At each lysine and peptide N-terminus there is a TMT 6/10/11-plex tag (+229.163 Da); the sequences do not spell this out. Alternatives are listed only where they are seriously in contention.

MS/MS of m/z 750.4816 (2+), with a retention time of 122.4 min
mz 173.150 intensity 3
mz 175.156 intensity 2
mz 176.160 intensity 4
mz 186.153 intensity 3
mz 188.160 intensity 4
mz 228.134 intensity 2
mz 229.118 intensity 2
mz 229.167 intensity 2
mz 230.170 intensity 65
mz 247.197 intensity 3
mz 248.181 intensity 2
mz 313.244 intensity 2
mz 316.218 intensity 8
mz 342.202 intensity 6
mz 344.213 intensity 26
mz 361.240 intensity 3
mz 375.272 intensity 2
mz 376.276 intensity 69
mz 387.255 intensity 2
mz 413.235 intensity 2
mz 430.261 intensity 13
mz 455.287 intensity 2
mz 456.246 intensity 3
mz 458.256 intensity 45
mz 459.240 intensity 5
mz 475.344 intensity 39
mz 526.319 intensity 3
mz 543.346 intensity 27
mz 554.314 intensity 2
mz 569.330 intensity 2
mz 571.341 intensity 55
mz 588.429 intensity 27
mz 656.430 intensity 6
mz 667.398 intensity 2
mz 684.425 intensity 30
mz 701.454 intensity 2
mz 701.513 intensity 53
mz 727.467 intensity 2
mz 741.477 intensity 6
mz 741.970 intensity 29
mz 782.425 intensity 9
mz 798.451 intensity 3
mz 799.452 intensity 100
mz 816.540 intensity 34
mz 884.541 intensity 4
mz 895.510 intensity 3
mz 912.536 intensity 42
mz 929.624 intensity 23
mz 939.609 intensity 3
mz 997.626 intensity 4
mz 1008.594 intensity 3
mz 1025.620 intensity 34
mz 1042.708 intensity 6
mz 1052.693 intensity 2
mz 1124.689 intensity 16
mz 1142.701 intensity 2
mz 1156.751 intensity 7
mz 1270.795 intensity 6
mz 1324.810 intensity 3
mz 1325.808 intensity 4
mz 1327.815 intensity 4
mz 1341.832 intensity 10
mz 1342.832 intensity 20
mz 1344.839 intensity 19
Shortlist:
- NNLIDLLVK (confident, 99%)
PTMs: only the fixed ones | Theoretical neutral mass: 1498.9489 Da | Mass error: -0.1 ppm | Bonds covered: 8 of 8 | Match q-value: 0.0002 | Source protein: GH04232p (CT16527, Q9VPZ5) | Protein positions: 552-560 | Species: Drosophila melanogaster | Observed mass: 1498.949 Da | Residues the ladder does not order: none
Ions assigned: 228.134 is int. NL, 229.118 is int. ID, 230.170 is tag ion, 316.218 is a1, 342.202 is int. LID, 344.213 is b1, 376.276 is y1, 430.261 is a2, 455.287 is int. LIDL, 456.246 is int. NLID, 458.256 is b2, 475.344 is y2, 543.346 is a3, 554.314 is b3-17, 571.341 is b3, 588.429 is y3, 656.430 is a4, 667.398 is b4-17, 684.425 is b4, 701.513 is y4, 741.477 is parent-18(2+), 741.970 is parent-17(2+), 782.425 is b5-17, 799.452 is b5, 816.540 is y5, 884.541 is a6, 895.510 is b6-17, 912.536 is b6, 929.624 is y6, 997.626 is a7, 1008.594 is b7-17, 1025.620 is b7, 1042.708 is y7, 1124.689 is b8, 1156.751 is y8

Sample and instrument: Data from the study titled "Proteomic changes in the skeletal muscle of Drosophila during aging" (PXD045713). The sample derives from Drosophila melanogaster. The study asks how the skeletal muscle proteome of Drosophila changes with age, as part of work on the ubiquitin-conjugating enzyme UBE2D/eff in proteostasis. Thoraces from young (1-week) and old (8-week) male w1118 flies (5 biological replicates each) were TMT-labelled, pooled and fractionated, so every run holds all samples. Conditions of this sample: run type: fraction series; strain: w1118; material: thorax (skeletal muscle), male; mixed conditions: age 1 week and 8 weeks; fraction: 12. Proteolysis was carried out with trypsin. Run on Orbitrap Fusion, fragmented with HCD.